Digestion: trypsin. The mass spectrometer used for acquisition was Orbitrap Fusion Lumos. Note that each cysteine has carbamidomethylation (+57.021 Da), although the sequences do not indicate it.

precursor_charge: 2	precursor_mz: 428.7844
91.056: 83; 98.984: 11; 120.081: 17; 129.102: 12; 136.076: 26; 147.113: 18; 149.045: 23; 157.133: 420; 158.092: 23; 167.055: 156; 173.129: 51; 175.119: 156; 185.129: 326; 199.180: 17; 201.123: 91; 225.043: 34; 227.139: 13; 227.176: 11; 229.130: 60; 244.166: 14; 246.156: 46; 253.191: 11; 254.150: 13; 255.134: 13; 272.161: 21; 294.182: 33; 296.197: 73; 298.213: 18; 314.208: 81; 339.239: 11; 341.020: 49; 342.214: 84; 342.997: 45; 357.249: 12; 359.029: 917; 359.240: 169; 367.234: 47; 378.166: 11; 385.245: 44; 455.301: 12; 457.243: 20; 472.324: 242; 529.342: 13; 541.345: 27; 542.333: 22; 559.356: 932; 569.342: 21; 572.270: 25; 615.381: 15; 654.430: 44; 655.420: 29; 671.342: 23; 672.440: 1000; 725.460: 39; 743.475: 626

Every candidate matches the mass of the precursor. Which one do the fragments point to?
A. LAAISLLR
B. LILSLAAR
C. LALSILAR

Option C: LALSILAR. The b and y ions that match come to 4 for A, 4 for B and 10 for C.

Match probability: 99%
Assigned peaks: {"157.133": "a2", "158.092": "y1-NH3", "173.129": "int. LS-CO", "175.119": "y1", "185.129": "b2", "199.180": "int. IL-CO", "201.123": "int. LS", "227.176": "int. IL", "229.130": "y2-NH3", "246.156": "y2", "254.150": "int. ALS-H2O", "272.161": "int. ALS", "296.197": "int. LSI-H2O", "298.213": "b3", "314.208": "int. LSI", "342.214": "y3-NH3", "357.249": "a4", "359.240": "y3", "367.234": "b4-H2O", "385.245": "b4", "455.301": "y4-NH3", "472.324": "y4", "541.345": "y5-H2O", "542.333": "y5-NH3", "559.356": "y5", "654.430": "y6-H2O", "655.420": "y6-NH3", "672.440": "y6", "725.460": "y7-H2O", "743.475": "y7"}